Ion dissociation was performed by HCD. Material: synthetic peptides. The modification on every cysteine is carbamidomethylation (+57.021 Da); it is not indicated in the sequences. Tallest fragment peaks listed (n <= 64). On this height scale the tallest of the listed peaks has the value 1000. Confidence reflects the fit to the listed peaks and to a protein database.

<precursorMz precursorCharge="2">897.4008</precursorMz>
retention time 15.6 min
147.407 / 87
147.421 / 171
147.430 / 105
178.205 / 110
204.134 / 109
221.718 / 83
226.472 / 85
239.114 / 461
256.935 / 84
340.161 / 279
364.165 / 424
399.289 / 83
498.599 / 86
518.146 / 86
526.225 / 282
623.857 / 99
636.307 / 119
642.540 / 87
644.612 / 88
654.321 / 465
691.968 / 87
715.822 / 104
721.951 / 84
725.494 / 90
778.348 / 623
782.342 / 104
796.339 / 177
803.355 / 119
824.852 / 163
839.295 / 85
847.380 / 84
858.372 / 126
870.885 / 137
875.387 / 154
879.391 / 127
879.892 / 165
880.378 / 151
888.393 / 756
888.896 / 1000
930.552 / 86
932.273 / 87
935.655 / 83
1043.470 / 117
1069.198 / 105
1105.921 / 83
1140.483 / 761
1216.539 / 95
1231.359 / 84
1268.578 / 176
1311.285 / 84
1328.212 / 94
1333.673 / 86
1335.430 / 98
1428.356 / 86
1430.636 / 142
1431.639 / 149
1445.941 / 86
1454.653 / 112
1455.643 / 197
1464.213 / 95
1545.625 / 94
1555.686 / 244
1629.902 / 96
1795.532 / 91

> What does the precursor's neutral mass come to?
1792.787 Da, i.e. (m/z − 1.00728) × 2.

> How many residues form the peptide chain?
The peptide has 15 residues.

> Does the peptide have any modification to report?
No modification to report.

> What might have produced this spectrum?
THTGEKPYECNICGK
ID confidence: 0.99
Other contenders: none close

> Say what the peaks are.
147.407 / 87 ?
147.421 / 171 ?
147.430 / 105 ?
178.205 / 110 ?
204.134 / 109 y2
221.718 / 83 ?
226.472 / 85 ?
239.114 / 461 b2
256.935 / 84 ?
340.161 / 279 b3
364.165 / 424 y3
399.289 / 83 ?
498.599 / 86 ?
518.146 / 86 ?
526.225 / 282 b5
623.857 / 99 ?
636.307 / 119 b6-H2O
642.540 / 87 ?
644.612 / 88 ?
654.321 / 465 b6
691.968 / 87 ?
715.822 / 104 b12^2+
721.951 / 84 ?
725.494 / 90 ?
778.348 / 623 y13^2+
782.342 / 104 ?
796.339 / 177 ?
803.355 / 119 ?
824.852 / 163 ?
839.295 / 85 ?
847.380 / 84 ?
858.372 / 126 ?
870.885 / 137 ?
875.387 / 154 ?
879.391 / 127 ?
879.892 / 165 ?
880.378 / 151 ?
888.393 / 756 prec-H2O^2+
888.896 / 1000 prec-NH3^2+
930.552 / 86 ?
932.273 / 87 ?
935.655 / 83 ?
1043.470 / 117 b9
1069.198 / 105 ?
1105.921 / 83 ?
1140.483 / 761 y9
1216.539 / 95 ?
1231.359 / 84 ?
1268.578 / 176 y10
1311.285 / 84 ?
1328.212 / 94 ?
1333.673 / 86 ?
1335.430 / 98 ?
1428.356 / 86 ?
1430.636 / 142 b12
1431.639 / 149 b12 isotope
1445.941 / 86 ?
1454.653 / 112 y12
1455.643 / 197 ?
1464.213 / 95 ?
1545.625 / 94 ?
1555.686 / 244 y13
1629.902 / 96 ?
1795.532 / 91 ?

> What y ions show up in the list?
y2, y3, y9, y10, y12 and y13.

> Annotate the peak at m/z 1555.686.
The m/z 1555.686 peak is y13, meaning the last 13 residues (TGEKPYECNICGK), charge 1+.

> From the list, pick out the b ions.
b2, b3, b5, b6, b9 and b12.